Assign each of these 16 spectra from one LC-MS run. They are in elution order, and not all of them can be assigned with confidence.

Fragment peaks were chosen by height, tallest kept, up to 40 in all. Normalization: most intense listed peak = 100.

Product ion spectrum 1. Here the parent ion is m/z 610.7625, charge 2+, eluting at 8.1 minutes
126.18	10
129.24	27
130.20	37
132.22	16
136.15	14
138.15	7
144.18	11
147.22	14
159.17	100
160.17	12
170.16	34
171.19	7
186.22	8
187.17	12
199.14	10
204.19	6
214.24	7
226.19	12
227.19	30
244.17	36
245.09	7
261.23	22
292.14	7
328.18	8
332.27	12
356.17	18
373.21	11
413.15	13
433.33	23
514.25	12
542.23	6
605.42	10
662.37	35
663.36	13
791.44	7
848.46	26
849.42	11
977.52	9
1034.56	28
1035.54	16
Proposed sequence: WGEGEGGDTANK
P(correct): 0.99
Next best: nothing close
Mass error: -0.1 ppm
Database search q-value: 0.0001
Precursor neutral mass: 1219.510 Da
Residues the ladder does not order: G7-D8
Annotation: 129.24: y1-H2O; 130.20: y1-NH3; 147.22: y1; 226.19: b2-H2O; 244.17: b2; 261.23: y2; 332.27: y3; 356.17: b3-NH3; 373.21: b3; 433.33: y4; 542.23: b5-NH3; 605.42: y6; 662.37: y7; 663.36: y7 iso1; 791.44: y8; 848.46: y9; 849.42: y9 iso1; 977.52: y10; 1034.56: y11; 1035.54: y11 iso1

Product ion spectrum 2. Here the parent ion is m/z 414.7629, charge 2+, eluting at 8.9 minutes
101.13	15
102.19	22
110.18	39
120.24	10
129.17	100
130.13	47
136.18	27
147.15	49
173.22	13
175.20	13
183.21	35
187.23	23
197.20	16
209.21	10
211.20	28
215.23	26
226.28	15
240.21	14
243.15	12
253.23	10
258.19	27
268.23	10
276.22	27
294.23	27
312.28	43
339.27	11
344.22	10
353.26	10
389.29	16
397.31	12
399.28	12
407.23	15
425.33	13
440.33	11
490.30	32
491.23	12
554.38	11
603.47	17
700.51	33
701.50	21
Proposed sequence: KPITIEK
P(correct): 0.99
Next best: nothing close
Mass error: -0.5 ppm
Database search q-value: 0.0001
Precursor neutral mass: 827.511 Da
Residues the ladder does not order: none
Annotation: 101.13: a1; 129.17: y1-H2O; 147.15: y1; 209.21: b2-NH3; 226.28: b2; 258.19: y2-H2O; 276.22: y2; 339.27: b3; 389.29: y3; 440.33: b4; 490.30: y4; 491.23: y4 iso1; 603.47: y5; 700.51: y6

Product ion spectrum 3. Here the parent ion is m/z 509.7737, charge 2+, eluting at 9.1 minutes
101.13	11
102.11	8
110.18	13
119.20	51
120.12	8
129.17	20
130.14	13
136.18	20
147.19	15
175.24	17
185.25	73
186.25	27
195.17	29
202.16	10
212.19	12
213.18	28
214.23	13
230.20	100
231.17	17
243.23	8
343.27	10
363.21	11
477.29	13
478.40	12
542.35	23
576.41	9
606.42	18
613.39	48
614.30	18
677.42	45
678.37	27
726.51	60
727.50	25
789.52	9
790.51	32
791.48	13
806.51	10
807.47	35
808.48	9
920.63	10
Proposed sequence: VLETVNSEK
P(correct): 0.99
Next best: nothing close
Mass error: -1.4 ppm
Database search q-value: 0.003
Precursor neutral mass: 1017.533 Da
Residues the ladder does not order: V1-L2, S7-E8
Annotation: 129.17: y1-H2O; 147.19: y1; 185.25: a2; 195.17: b2-H2O; 213.18: b2; 230.20: y4-H2O++; 363.21: y3; 477.29: y4; 542.35: b5; 576.41: y5; 677.42: y6; 806.51: y7

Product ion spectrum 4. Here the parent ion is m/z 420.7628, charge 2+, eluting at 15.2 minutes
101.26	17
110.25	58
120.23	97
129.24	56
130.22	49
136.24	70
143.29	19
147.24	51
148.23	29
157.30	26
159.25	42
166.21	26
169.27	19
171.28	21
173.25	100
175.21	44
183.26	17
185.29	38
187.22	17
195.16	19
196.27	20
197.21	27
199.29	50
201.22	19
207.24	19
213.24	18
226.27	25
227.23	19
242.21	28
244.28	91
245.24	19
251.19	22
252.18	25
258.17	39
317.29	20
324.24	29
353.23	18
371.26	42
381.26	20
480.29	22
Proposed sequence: LLQEIPK
P(correct): 0.45
Next best: ILQEIPK (0.45)
Precursor neutral mass: 839.511 Da
Annotation (top candidate): 147.24: y1; 199.29: a2; 244.28: y2

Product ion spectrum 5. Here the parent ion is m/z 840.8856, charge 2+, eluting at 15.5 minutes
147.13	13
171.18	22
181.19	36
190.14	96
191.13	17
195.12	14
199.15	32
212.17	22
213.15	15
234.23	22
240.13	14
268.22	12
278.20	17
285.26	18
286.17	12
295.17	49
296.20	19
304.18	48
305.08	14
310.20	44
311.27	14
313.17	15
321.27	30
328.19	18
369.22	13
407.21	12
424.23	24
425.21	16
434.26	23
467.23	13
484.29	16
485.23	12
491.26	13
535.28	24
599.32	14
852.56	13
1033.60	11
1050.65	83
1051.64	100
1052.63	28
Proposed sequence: [+42.0106]-M[+15.9949]NPTEPTSTETLSSK
P(correct): 0.99
Next best: nothing close
Mass error: +0.4 ppm
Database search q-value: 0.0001
Precursor neutral mass: 1679.757 Da
Residues the ladder does not order: P3-E5, P6-T7, S8-E10
Annotation: 147.13: y1; 190.14: b1; 234.23: y2; 304.18: b2; 321.27: y3; 434.26: y4; 484.29: b4-H2O; 535.28: y5; 852.56: y8; 1033.60: y10-NH3; 1050.65: y10

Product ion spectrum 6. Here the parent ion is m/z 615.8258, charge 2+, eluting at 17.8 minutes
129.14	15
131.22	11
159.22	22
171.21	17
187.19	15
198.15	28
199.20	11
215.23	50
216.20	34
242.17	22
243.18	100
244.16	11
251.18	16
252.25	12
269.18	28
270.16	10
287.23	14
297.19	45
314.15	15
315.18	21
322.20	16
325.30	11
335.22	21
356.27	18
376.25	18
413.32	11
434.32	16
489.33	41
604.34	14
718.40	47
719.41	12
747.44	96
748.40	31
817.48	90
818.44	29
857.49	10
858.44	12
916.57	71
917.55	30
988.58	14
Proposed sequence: GASVVVNDLGGSR
P(correct): 0.99
Next best: nothing close
Mass error: +0.5 ppm
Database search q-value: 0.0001
Precursor neutral mass: 1229.637 Da
Residues the ladder does not order: G1-A2, S3-V4, G10-R13
Annotation: 129.14: b2; 198.15: b3-H2O; 287.23: a4; 297.19: b4-H2O; 315.18: b4; 376.25: y4; 489.33: y5; 604.34: y6; 718.40: y7; 719.41: y7 iso1; 817.48: y8; 818.44: y8 iso1; 916.57: y9; 917.55: y9 iso1

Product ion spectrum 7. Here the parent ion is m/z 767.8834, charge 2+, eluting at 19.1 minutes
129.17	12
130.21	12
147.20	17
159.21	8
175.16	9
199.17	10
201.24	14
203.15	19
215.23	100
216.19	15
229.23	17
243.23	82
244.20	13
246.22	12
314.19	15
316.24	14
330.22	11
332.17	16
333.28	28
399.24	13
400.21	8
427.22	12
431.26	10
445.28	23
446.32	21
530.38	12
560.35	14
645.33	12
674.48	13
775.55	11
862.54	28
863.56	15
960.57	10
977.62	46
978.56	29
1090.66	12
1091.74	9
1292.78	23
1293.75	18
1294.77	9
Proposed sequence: IESDIDSTNNLSVK
P(correct): 0.99
Next best: nothing close
Mass error: +0.0 ppm
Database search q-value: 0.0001
Precursor neutral mass: 1533.752 Da
Residues the ladder does not order: I1-E2, N10-L11
Annotation: 129.17: y1-H2O; 147.20: y1; 215.23: a2; 229.23: y2-NH3; 243.23: b2; 246.22: y2; 316.24: y3-NH3; 330.22: b3; 333.28: y3; 427.22: b4-H2O; 445.28: b4; 530.38: a5; 560.35: y5; 645.33: a6; 674.48: y6; 775.55: y7; 862.54: y8; 863.56: y8 iso1; 960.57: y9-NH3; 977.62: y9; 978.56: y9 iso1; 1090.66: y10; 1091.74: y10 iso1; 1292.78: y12; 1293.75: y12 iso1

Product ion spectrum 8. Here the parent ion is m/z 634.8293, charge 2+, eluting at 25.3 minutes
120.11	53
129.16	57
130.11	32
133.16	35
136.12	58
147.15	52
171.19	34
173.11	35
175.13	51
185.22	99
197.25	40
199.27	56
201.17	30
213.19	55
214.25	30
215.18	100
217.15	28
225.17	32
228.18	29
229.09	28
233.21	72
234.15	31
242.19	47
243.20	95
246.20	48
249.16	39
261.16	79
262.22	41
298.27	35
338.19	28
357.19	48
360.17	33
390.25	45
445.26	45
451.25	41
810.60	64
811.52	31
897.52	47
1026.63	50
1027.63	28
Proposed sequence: LEESPYVIYR
P(correct): 0.99
Next best: nothing close
Mass error: -0.6 ppm
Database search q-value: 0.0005
Precursor neutral mass: 1267.644 Da
Residues the ladder does not order: L1-E2, Y6-V7
Annotation: 136.12: Y immonium; 175.13: y1; 215.18: a2; 225.17: b2-H2O; 243.20: b2; 338.19: y2; 357.19: y5++; 451.25: y3; 810.60: y6; 811.52: y6 iso1; 897.52: y7; 1026.63: y8; 1027.63: y8 iso1

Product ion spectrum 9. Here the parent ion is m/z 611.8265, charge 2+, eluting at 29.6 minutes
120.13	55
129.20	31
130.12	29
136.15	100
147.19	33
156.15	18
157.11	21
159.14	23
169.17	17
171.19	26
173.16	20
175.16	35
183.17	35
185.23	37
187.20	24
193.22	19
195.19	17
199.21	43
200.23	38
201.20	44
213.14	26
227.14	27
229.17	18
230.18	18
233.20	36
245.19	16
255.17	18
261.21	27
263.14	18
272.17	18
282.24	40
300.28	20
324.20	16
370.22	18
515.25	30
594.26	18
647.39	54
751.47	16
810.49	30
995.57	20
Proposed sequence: LSVIYPYPDR
P(correct): 0.99
Next best: nothing close
Mass error: -0.8 ppm
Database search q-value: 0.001
Precursor neutral mass: 1221.638 Da
Residues the ladder does not order: L1-S2, P6-D9
Annotation: 136.15: Y immonium; 157.11: y1-H2O; 173.16: a2; 175.16: y1; 183.17: b2-H2O; 201.20: b2; 272.17: a3 or y2-H2O; 282.24: b3-H2O; 300.28: b3; 324.20: y5++; 370.22: y3-NH3; 647.39: y5; 810.49: y6

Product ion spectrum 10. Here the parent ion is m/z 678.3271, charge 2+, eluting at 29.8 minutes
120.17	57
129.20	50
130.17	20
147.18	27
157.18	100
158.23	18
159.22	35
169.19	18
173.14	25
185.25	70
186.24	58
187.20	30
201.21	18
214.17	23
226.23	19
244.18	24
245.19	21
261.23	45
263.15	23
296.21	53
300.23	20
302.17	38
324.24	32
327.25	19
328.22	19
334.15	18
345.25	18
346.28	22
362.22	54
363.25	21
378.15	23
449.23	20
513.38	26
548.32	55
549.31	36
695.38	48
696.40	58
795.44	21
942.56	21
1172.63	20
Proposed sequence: IADDFVFGETNK
P(correct): 0.99
Next best: nothing close
Mass error: -0.6 ppm
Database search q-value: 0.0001
Precursor neutral mass: 1354.640 Da
Residues the ladder does not order: I1-A2, D4-V6, G8-E9
Annotation: 120.17: F immonium; 129.20: y1-H2O; 147.18: y1; 157.18: a2; 185.25: b2; 244.18: y2-NH3; 261.23: y2; 300.23: b3; 345.25: y3-NH3; 362.22: y3; 548.32: y5; 695.38: y6

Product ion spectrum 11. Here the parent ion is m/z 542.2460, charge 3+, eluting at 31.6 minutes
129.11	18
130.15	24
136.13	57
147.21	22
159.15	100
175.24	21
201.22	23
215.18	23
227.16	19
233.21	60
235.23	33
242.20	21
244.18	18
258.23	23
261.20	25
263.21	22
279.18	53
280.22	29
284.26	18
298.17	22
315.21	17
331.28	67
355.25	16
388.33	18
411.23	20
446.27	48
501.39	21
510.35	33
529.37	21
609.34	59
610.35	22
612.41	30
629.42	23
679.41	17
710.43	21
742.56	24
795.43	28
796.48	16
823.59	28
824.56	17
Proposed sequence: QADLSDAEWYDVGR
P(correct): 0.90
Next best: nothing close
Mass error: -0.2 ppm
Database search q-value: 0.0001
Precursor neutral mass: 1623.716 Da
Residues the ladder does not order: Q1-D3, L4-E8, V12-G13
Annotation: 136.13: Y immonium; 159.15: W immonium; 175.24: y1; 298.17: b3-NH3; 315.21: b3; 331.28: y3; 411.23: b4-NH3; 446.27: y4; 609.34: y5; 610.35: y5 iso1; 795.43: y6; 796.48: y6 iso1

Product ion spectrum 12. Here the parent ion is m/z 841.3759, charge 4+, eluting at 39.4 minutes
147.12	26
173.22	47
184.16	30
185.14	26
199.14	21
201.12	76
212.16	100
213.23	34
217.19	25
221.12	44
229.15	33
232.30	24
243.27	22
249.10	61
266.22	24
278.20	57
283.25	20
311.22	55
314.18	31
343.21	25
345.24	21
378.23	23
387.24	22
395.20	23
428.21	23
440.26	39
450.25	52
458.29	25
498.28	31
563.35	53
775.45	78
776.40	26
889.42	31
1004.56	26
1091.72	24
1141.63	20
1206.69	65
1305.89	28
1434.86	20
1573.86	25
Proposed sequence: ISFNINHTVDSESEPNVEMTNDNPDIGDMK
P(correct): 0.90
Next best: nothing close
Mass error: +0.9 ppm
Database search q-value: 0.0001
Precursor neutral mass: 3361.474 Da
Residues the ladder does not order: I1-S2, F3-N6, H7-D10, S11-E14, P15-N21, P24-D25, G27-D28
Annotation: 147.12: y1; 173.22: a2; 184.16: b2-NH3; 201.12: b2; 278.20: y2; 345.24: b6++; 450.25: y4; 563.35: y5; 775.45: y7; 776.40: y7 iso1; 889.42: y8; 1004.56: y9; 1141.63: b10; 1573.86: b14

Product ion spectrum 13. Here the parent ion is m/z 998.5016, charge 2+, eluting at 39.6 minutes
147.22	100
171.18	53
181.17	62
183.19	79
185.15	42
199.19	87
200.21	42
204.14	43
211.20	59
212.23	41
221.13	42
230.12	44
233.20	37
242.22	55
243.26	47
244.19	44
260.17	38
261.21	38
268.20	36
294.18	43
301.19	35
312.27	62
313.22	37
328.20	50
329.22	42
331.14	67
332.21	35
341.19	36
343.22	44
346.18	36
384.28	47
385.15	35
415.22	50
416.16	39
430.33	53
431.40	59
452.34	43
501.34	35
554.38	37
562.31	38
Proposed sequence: IPTFSEEETTQMTAVAIK
P(correct): 0.90
Next best: nothing close
Mass error: +0.8 ppm
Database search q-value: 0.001
Precursor neutral mass: 1994.989 Da
Residues the ladder does not order: I1-P2, F4-T13, V15-A16
Annotation: 147.22: y1; 183.19: a2; 211.20: b2; 242.22: y2-H2O; 260.17: y2; 294.18: b3-H2O; 312.27: b3; 430.33: y4; 501.34: y5

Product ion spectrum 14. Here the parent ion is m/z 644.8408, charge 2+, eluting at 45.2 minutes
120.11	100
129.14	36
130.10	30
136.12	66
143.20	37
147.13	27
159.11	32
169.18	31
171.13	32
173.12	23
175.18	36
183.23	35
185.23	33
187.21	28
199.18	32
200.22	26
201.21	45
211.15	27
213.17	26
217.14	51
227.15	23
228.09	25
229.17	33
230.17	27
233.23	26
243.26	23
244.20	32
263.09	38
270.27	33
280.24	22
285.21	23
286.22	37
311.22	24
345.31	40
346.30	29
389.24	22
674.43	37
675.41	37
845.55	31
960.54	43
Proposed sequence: TDIDGILTDLGR
P(correct): 0.90
Next best: nothing close
Mass error: +0.0 ppm
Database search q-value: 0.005
Precursor neutral mass: 1287.667 Da
Residues the ladder does not order: T1-D2, I3-I6, L7-D9, L10-G11
Annotation: 175.18: y1; 199.18: b2-H2O; 217.14: b2; 345.31: y3; 674.43: y6

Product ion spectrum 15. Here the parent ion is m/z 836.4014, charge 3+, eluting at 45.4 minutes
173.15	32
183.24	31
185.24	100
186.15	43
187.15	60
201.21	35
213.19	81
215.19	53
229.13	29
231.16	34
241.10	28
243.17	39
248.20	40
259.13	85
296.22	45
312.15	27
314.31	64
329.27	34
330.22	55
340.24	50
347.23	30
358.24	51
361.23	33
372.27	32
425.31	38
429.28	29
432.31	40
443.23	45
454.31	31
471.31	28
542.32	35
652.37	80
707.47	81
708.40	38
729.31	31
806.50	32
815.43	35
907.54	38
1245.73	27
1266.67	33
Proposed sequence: EEVLEEVAENVDDETVSSTAITK
P(correct): 0.99
Next best: nothing close
Mass error: +0.5 ppm
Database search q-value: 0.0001
Precursor neutral mass: 2506.182 Da
Residues the ladder does not order: V7-V11, D12-E14, S17-T19, T22-K23
Annotation: 231.16: a2; 241.10: b2-H2O; 248.20: y2; 259.13: b2; 330.22: a3; 358.24: b3; 361.23: y3; 432.31: y4; 454.31: y9++; 471.31: b4; 707.47: y7; 708.40: y7 iso1; 729.31: b6; 806.50: y8; 907.54: y9; 1266.67: y12

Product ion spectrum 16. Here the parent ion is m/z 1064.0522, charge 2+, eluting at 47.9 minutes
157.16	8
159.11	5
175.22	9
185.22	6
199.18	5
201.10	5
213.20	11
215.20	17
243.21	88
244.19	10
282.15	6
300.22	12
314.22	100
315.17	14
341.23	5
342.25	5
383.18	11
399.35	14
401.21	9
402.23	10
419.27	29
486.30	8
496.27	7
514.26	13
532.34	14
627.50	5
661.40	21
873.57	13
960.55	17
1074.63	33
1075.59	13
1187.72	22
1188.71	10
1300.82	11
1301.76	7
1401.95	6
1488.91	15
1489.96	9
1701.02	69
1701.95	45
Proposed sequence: LEAIPDSTLINSPDEIPFR
P(correct): 0.99
Next best: nothing close
Mass error: +0.1 ppm
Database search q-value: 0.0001
Precursor neutral mass: 2126.090 Da
Residues the ladder does not order: L1-E2, P5-D6, P13-D14, P17-F18
Annotation: 157.16: y1-H2O; 175.22: y1; 215.20: a2; 243.21: b2; 314.22: b3; 399.35: a4; 402.23: y3-NH3; 419.27: y3; 496.27: a5; 532.34: y4; 661.40: y5; 873.57: y7; 960.55: y8; 1074.63: y9; 1075.59: y9 iso1; 1187.72: y10; 1188.71: y10 iso1; 1300.82: y11; 1301.76: y11 iso1; 1401.95: y12; 1488.91: y13; 1489.96: y13 iso1; 1701.02: y15; 1701.95: y15 iso1

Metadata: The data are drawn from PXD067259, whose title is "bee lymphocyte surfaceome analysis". The sample was taken from Apis mellifera. Recorded for this sample: material: hemocytes; extract: cell-surface tryptic shaving peptides. Peptides were produced with trypsin as the protease. For these measurements the instrument was Orbitrap Exploris 240 and fragmentation was done by HCD. MS2 resolution: low (0.5 m/z tolerance).